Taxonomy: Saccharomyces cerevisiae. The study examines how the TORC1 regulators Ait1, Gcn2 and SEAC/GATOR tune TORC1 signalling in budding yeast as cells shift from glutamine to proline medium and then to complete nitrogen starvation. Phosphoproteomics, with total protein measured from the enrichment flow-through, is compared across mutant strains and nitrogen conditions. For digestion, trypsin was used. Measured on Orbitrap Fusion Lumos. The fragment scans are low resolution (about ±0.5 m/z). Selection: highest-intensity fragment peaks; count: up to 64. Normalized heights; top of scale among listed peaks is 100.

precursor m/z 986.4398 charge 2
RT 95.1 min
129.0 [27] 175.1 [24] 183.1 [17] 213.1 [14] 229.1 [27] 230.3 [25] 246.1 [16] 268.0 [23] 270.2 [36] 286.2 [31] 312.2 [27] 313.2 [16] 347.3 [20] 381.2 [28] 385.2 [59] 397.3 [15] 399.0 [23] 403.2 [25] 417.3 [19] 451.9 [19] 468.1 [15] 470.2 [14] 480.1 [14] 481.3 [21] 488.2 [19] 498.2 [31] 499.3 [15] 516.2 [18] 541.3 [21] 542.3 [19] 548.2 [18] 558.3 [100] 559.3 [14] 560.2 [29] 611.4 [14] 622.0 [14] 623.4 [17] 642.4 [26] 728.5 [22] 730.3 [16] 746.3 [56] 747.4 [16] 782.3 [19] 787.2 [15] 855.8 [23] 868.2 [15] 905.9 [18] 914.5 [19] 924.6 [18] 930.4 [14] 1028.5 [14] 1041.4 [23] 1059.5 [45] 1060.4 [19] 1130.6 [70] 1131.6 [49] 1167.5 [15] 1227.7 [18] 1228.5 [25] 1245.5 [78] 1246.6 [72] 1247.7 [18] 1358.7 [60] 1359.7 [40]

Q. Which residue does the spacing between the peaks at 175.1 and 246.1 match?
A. The gap comes to 71.0. The residue that fits is alanine (A), residue mass 71.0.

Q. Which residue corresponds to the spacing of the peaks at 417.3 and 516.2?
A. Measured gap 98.9 versus residue mass 99.1: a match to valine (V).

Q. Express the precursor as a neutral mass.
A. Subtract 1.00728 from the m/z and multiply the result by 2: 1970.865 Da.

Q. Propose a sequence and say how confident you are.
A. IDTSVIDAES[Phospho]DSTPNTAR (very likely); alternatively IDTSVIDAESDST[Phospho]PNTAR (long shot); alternatively IDTSVIDAESDS[Phospho]TPNTAR (long shot)
The peaks do not settle the modification site.

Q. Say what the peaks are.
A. 175.1 is y1, 246.1 is y2, 347.3 is y3, 558.3 is y5, 746.3 is y7, 1028.5 is y9, 1228.5 is y11, 229.1 is b2, 417.3 is b4, 516.2 is b5, 541.3 is y5-NH3, 642.4 is y6-NH3, 930.4 is y9-H3PO4, 1059.5 is y10-H3PO4, 1130.6 is y11-H3PO4, 1245.5 is y12-H3PO4, 623.4 is y12-H3PO4++, 1358.7 is y13-H3PO4, 312.2 is b3-H2O, 498.2 is b5-H2O, 611.4 is b6-H2O, 488.2 is a5, 559.3 is y5 iso1, 747.4 is y7 iso1, 1060.4 is y10-H3PO4 iso1, 1131.6 is y11-H3PO4 iso1, 1246.6 is y12-H3PO4 iso1, 1359.7 is y13-H3PO4 iso1